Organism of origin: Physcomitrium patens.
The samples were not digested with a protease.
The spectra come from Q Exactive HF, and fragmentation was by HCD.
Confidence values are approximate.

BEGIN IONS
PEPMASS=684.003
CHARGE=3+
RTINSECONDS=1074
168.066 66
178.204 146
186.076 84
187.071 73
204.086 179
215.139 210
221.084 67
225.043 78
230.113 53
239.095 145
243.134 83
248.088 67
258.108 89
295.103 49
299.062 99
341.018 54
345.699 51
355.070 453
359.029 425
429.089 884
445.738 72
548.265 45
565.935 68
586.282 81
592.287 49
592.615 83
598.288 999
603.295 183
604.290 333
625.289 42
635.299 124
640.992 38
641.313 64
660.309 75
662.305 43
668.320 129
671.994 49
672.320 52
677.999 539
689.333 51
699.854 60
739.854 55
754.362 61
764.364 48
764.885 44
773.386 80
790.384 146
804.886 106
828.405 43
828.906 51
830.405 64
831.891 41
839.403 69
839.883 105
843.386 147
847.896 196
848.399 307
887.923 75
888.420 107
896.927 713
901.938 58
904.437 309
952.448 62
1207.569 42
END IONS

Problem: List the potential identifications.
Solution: EILDTTKEDDAESRGSGVK (firm)

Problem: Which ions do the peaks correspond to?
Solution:
m/z 215.139: a2
m/z 243.134: b2
m/z 345.699: y7++
m/z 445.738: y9++
m/z 603.295: y17+++
m/z 625.289: y12++
m/z 640.992: y18+++
m/z 677.999: precursor-H2O+++
m/z 689.333: y13++
m/z 739.854: y14++
m/z 790.384: y15++
m/z 847.896: y16++
m/z 848.399: y16++ 13C
m/z 904.437: y17++
m/z 952.448: b18++